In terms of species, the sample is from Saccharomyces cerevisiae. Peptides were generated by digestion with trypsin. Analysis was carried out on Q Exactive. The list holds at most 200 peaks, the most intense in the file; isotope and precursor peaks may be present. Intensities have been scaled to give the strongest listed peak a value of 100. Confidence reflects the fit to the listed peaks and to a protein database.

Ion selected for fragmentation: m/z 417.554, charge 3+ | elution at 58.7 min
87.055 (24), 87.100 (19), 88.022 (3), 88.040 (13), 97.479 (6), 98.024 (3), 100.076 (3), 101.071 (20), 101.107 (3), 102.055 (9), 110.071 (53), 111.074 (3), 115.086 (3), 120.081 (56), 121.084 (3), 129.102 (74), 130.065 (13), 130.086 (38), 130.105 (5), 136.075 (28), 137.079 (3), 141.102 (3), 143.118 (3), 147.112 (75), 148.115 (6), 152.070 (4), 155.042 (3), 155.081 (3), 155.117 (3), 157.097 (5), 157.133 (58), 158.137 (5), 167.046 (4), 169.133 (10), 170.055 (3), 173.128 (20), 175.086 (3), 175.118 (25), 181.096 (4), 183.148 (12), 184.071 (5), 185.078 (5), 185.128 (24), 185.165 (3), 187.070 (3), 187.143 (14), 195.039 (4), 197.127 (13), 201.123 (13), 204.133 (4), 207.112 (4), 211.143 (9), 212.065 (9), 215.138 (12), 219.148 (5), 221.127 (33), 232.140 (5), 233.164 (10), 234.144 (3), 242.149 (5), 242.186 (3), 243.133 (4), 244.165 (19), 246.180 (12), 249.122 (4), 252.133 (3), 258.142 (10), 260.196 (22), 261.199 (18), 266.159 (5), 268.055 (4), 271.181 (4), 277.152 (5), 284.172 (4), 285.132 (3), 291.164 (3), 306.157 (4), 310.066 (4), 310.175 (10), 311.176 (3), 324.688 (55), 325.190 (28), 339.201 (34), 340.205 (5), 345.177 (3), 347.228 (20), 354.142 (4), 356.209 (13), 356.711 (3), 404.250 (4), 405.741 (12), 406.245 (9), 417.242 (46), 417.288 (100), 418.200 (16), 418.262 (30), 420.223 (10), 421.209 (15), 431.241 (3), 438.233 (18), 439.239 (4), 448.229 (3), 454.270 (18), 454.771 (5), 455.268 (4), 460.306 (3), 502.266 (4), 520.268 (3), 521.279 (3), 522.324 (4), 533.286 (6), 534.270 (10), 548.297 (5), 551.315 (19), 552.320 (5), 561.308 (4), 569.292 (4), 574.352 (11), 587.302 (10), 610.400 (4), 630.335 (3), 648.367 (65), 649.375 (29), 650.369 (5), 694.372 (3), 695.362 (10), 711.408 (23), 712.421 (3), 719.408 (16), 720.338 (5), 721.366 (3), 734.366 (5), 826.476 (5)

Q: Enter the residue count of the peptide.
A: A total of 11 residues.

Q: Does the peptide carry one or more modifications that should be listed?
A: No, none.

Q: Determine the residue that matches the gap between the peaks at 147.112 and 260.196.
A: The residue mass of leucine or isoleucine (L/I) is 113.084, which matches the gap of 113.084.

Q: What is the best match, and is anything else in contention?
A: NNDPVHNISLK
Probability correct: 0.99

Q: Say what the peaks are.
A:
  147.112 y1
  260.196 y2
  347.228 y3
  460.306 y4
  574.352 y5
  711.408 y6
  356.209 y6 2+
  405.741 y7 2+
  454.270 y8 2+
  129.102 y1-H2O
  130.086 y1-NH3
  242.186 y2-H2O
  212.065 b2-NH3
  87.055 a1
  448.229 int. PVHN
  561.308 int. PVHNI
  88.040 imm D
  101.107 imm K
  110.071 imm H
  111.074 imm H 13C
  130.105 y1-H2O 13C
  148.115 y1 13C
  356.711 y6 2+ 13C
  406.245 y7 2+ 13C
  454.771 y8 2+ 13C
Another precursor seems to contribute: IAPLQYK, charge 2, m/z 416.75; its peaks: b2 185.128, y2 310.175, y3 438.233, y4 551.315, y5 648.367, y6 719.408